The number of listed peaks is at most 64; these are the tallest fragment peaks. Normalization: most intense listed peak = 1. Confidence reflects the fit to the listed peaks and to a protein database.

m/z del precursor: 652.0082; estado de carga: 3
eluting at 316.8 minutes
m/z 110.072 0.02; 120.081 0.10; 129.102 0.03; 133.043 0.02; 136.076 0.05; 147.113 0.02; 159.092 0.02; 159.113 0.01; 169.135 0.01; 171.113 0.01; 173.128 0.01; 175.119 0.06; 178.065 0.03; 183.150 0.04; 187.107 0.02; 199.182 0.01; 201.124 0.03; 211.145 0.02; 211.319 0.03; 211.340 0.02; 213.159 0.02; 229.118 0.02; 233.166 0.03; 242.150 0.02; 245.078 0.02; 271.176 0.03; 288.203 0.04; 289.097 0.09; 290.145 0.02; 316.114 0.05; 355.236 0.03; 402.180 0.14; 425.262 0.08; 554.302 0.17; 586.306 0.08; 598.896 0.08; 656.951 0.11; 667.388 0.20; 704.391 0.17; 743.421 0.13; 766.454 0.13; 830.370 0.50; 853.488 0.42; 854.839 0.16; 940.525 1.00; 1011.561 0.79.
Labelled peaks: {"175.119": "y1 +R", "288.203": "y2 +I", "425.262": "y3 +H", "554.302": "y4 +E", "667.388": "y5 +L", "766.454": "y6 +V", "853.488": "y7 +S", "940.525": "y8 +S", "1011.561": "y9 +A", "289.097": "b2 +C(+57.02)Q", "402.180": "b3 +L", "586.306": "b5 +LA", "830.370": "b7 +ED", "271.176": "y2-NH3", "133.043": "a1", "159.113": "internal-SV-CO", "187.107": "internal-SV", "201.124": "internal-DL-CO", "213.159": "internal-VL", "229.118": "internal-DL", "242.150": "internal-QL", "245.078": "internal-ED", "316.114": "internal-AED", "355.236": "internal-QLL", "110.072": "imm. H"}
Proposed peptide: C(+57.02)QLLAEDLASSVLEHIR
Certainty: almost certain
Calculated mass: 1952.9990 Da | Precursor error: +1.9 ppm | Bonds covered: 13 of 16 | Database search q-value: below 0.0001 | Order taken from the database: C1-Q2, L4-A5, E6-D7

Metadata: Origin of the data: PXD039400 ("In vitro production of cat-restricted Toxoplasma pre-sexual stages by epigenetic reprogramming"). The study's record names Homo sapiens and Toxoplasma gondii RH. Infected human fibroblasts were lysed in cell lysis buffer. Proteins were stacked on a NuPAGE gel and digested in-gel with trypsin. NanoLC-MS/MS used a 200 cm µPAC column, a 360-min gradient and a Q Exactive HF. Recorded for this sample: strain: RH AP2XII-1 mAID / AP2XI-2 mAID; material: infected human foreskin fibroblast cells; genotype: AP2XII-1 and AP2XI-2 conditional double knockdown (auxin-inducible degron); treatment: indole-3-acetic acid (AP2 depletion); time: 48 h; medium: DMEM with 10% fetal bovine serum. Enzyme used for proteolysis: trypsin. Measurements were performed with Q Exactive HF as the instrument.